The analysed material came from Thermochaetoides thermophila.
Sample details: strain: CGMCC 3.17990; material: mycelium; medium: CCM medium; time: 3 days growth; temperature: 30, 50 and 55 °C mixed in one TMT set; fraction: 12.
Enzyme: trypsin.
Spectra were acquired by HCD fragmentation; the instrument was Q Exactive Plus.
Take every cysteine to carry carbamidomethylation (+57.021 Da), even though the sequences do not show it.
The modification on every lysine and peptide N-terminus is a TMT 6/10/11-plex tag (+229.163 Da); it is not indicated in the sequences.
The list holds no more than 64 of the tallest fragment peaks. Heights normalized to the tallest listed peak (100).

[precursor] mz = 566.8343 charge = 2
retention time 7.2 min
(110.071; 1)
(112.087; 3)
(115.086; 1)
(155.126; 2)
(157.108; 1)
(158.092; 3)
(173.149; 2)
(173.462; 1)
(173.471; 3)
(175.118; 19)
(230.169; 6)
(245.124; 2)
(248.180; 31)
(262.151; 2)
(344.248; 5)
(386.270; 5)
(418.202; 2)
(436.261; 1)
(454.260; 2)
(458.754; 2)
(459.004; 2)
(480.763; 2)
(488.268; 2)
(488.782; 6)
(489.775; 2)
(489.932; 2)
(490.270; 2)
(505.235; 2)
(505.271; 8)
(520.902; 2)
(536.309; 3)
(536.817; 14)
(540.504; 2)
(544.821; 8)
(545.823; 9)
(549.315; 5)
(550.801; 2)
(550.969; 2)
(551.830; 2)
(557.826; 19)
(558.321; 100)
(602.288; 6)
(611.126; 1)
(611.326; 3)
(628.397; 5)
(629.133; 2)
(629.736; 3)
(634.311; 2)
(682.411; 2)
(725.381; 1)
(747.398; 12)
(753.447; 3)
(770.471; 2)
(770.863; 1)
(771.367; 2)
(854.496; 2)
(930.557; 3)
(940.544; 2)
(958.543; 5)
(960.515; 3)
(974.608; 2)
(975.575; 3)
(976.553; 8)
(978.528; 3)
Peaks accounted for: {"y1 +R": 175.118, "y2 +S": 262.151, "y5 +AAT": 505.271, "y6 +E": 634.311, "y7 +L": 747.398, "b1 +R": 386.270, "b3 +LE": 628.397, "b5 +AA": 770.471, "b6^2 +T": 436.261, "b7 +S": 958.543, "y1-H2O": 157.108, "y1-NH3": 158.092, "y2-NH3": 245.124, "b4-NH3": 682.411, "b5-NH3": 753.447, "b6-NH3": 854.496, "b7-H2O": 940.544, "a7": 930.557, "prec-H2O^2": 557.826, "prec-NH3^2": 558.321, "imm. R-NH3": 112.087, "intact tag": 230.169}
Call: RLEAATSR (prob. 99%)
PTMs: only the fixed ones
Molecular formula: C44[13C]4H86N15[15N]O15
Theoretical neutral mass: 1131.6563 Da
Intensity explained: 57%
Backbone bonds with an ion: 6 of 7
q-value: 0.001
Source protein: Adenylyl cyclase-associated protein (CTHT_0034130, G0S645)
Location: 16-23
Taxon: Chaetomium thermophilum